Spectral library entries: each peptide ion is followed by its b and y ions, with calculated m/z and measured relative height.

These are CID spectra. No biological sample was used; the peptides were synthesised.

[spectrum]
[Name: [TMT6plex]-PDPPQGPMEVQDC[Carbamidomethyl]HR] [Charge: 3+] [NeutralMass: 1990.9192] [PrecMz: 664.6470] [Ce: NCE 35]
m/z (Th)	int	annotation
312.178	2	y2
327.223	2	b1
358.151	6	y5(2+)
407.685	4	y6(2+)
442.250	60	b2
472.209	13	y3
537.726	3	y8(2+)
539.303	14	b3
586.253	24	y9(2+)
587.235	18	y4
614.763	30	y10(2+)
636.355	7	b4
678.793	1	y11(2+)
715.294	26	y5
727.319	4	y12(2+)
764.414	29	b5
775.846	100	y13(2+)
814.362	19	y6
821.435	34	b6
833.359	1	y14(2+)
909.411	5	b14(2+)
918.488	8	b7
943.405	13	y7
1049.529	3	b8
1074.446	3	y8
1171.498	4	y9
1178.571	4	b9
1228.520	5	y10
1277.640	1	b10

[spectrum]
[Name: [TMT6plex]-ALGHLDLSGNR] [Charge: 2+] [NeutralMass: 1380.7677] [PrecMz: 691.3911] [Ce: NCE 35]
m/z (Th)	int	annotation
273.653	5	y5(2+)
301.207	14	b1
331.167	7	y6(2+)
346.183	1	y3
361.232	3	b5(2+)
414.291	14	b2
418.745	11	b6(2+)
433.215	4	y4
456.238	1	y8(2+)
471.313	12	b3
475.287	3	b7(2+)
518.803	5	b8(2+)
541.291	2	y10(2+)
546.299	95	y5
547.314	17	b9(2+)
604.335	10	b10(2+)
608.372	11	b4
661.326	16	y6
721.456	9	b5
774.410	5	y7
836.483	100	b6
911.469	9	y8
949.567	5	b7
968.491	15	y9
1036.599	2	b8
1081.575	11	y10
1093.620	1	b9
1207.663	9	b10

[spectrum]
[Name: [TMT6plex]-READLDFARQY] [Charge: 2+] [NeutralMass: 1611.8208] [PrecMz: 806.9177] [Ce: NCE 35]
m/z (Th)	int	annotation
386.271	6	b1
456.732	1	y7(2+)
465.248	5	b6(2+)
466.241	1	y3
515.314	4	b2
537.278	2	y4
538.782	1	b7(2+)
574.301	4	b8(2+)
586.351	5	b3
614.286	1	y10(2+)
652.351	25	b9(2+)
684.346	100	y5
701.378	76	b4
716.381	72	b10(2+)
799.373	25	y6
814.462	3	b5
912.457	69	y7
929.489	78	b6
1027.484	3	y8
1076.557	2	b7
1098.521	4	y9
1147.594	2	b8
1227.564	5	y10

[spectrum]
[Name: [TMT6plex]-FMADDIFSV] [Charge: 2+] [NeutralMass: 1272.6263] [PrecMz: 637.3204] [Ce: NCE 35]
m/z (Th)	int	annotation
205.118	8	y2
352.187	9	y3
579.316	100	b3
580.298	2	y5
809.370	4	b5
922.454	34	b6
1069.523	30	b7

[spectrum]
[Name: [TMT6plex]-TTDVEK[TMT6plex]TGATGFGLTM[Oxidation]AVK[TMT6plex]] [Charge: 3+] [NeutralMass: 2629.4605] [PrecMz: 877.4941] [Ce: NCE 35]
m/z (Th)	int	annotation
376.276	50	y1
475.344	33	y2
546.381	33	y3
547.292	83	b3
566.834	17	b6(2+)
646.361	17	b4
681.387	50	b9(2+)
731.911	50	b10(2+)
760.422	50	b11(2+)
775.404	17	b5
794.464	33	y5
833.956	83	b12(2+)
862.467	67	b13(2+)
919.009	100	b14(2+)
928.539	33	y14(2+)
964.570	17	y7
969.533	50	b15(2+)
1043.051	67	b16(2+)
1078.569	33	b17(2+)
1128.103	50	b18(2+)
1168.660	17	y9

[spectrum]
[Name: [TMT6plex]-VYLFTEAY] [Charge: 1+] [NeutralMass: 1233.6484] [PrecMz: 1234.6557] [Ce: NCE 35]
m/z (Th)	int	annotation
492.302	12	b2
605.386	20	b3
752.454	24	b4
853.502	21	b5
906.424	3	y7
982.545	59	b6
1053.582	100	b7

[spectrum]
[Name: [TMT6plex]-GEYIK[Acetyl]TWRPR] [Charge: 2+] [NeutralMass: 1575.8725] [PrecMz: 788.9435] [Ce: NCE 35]
m/z (Th)	int	annotation
272.172	29	y2
287.192	7	b1
416.234	54	b2
428.273	8	y3
431.747	3	b5(2+)
443.256	1	y6(2+)
482.271	4	b6(2+)
575.311	1	b7(2+)
579.298	42	b3
581.330	44	y8(2+)
614.352	18	y4
645.851	13	y9(2+)
653.361	100	b8(2+)
692.382	42	b4
701.888	67	b9(2+)
715.400	25	y5
862.487	45	b5
885.505	20	y6
963.535	40	b6
998.589	12	y7
1149.614	9	b7
1161.653	29	y8
1290.695	6	y9
1305.715	39	b8
1402.768	21	b9

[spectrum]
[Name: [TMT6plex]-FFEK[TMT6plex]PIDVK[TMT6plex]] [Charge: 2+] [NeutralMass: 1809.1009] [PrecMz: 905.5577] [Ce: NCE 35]
m/z (Th)	int	annotation
376.276	16	y1
377.239	10	b1
475.344	88	y2
505.807	2	b4(2+)
524.307	7	b2
579.387	22	y6(2+)
590.371	11	y3
610.876	3	b6(2+)
643.908	2	y7(2+)
653.350	21	b3
668.389	56	b7(2+)
703.455	3	y4
717.924	20	b8(2+)
800.508	53	y5
1010.608	45	b4
1107.660	3	b5
1157.766	19	y6
1220.744	8	b6
1286.808	5	y7
1335.771	100	b7
1433.877	9	y8
1434.840	14	b8

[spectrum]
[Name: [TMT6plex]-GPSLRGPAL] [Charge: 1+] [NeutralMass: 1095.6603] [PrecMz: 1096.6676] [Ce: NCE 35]
m/z (Th)	int	annotation
357.213	1	y4
384.244	2	b2
471.276	15	b3
513.314	6	y5
584.361	30	b4
626.398	9	y6
713.430	2	y7
740.462	100	b5
797.483	20	b6
810.483	13	y8
894.536	3	b7
965.573	39	b8

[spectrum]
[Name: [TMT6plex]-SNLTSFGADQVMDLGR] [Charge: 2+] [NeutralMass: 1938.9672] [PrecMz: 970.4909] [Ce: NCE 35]
m/z (Th)	int	annotation
317.202	5	b1
345.224	49	y3
431.245	16	b2
460.251	5	y4
544.329	22	b3
591.292	7	y5
645.377	28	b4
648.306	2	y12(2+)
690.360	7	y6
732.409	19	b5
755.372	2	y14(2+)
818.419	75	y7
879.477	21	b6
933.446	9	y8
936.499	14	b7
1004.483	5	y9
1007.536	16	b8
1061.504	25	y10
1122.563	100	b9
1208.573	18	y11
1250.621	12	b10
1295.605	24	y12
1349.690	11	b11
1396.653	20	y13
1480.730	6	b12
1509.737	7	y14
1595.757	41	b13
1623.780	4	y15
1708.841	2	b14
1765.863	7	b15

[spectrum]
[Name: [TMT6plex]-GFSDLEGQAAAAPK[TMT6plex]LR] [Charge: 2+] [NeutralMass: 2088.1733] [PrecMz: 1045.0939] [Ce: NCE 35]
m/z (Th)	int	annotation
434.260	8	b2
521.292	6	b3
577.864	1	y9(2+)
606.375	7	y10(2+)
636.319	100	b4
645.461	1	y3
670.896	1	y11(2+)
727.438	29	y12(2+)
742.514	53	y4
749.403	17	b5
784.952	2	y13(2+)
813.551	31	y5
828.468	2	y14(2+)
878.446	50	b6
884.588	24	y6
902.002	10	y15(2+)
935.467	12	b7
955.625	26	y7
958.038	13	b15(2+)
1026.662	24	y8
1063.526	24	b8
1134.563	23	b9
1154.721	7	y9
1205.600	23	b10
1211.742	59	y10
1276.637	27	b11
1340.785	16	y11
1347.674	29	b12
1453.869	53	y12
1568.896	5	y13
1655.928	6	y14
1801.985	2	b14
1802.996	3	y15
1915.069	6	b15

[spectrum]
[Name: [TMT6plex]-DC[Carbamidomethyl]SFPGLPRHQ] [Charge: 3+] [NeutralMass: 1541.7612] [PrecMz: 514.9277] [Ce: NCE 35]
m/z (Th)	int	annotation
269.148	10	y4(2+)
284.135	1	y2
325.690	2	y5(2+)
345.197	6	b1
402.727	100	y7(2+)
440.236	2	y3
476.262	6	y8(2+)
505.228	6	b2
537.289	84	y4
592.260	29	b3
599.793	4	y10(2+)
630.324	5	b9(2+)
650.373	5	y5
698.853	38	b10(2+)
707.395	20	y6
739.328	69	b4
804.448	38	y7
893.402	23	b6
1006.487	4	b7

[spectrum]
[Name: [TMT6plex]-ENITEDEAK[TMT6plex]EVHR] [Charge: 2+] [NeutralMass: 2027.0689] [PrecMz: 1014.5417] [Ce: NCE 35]
m/z (Th)	int	annotation
312.178	2	y2
359.213	7	b1
411.246	6	y3
473.256	15	b2
540.289	7	y4
549.317	6	y7(2+)
586.340	14	b3
606.830	2	y8(2+)
671.352	1	y9(2+)
687.387	11	b4
721.875	2	y10(2+)
744.901	3	b9(2+)
778.418	4	y11(2+)
809.422	11	b10(2+)
816.430	19	b5
835.439	29	y12(2+)
858.956	14	b11(2+)
897.547	9	y5
927.486	28	b12(2+)
931.457	100	b6
968.584	34	y6
1060.500	21	b7
1097.626	81	y7
1131.537	4	b8
1212.653	25	y8
1341.696	8	y9
1442.744	20	y10
1488.795	6	b9
1555.828	5	y11
1617.837	13	b10
1669.871	7	y12
1716.906	8	b11
1853.964	20	b12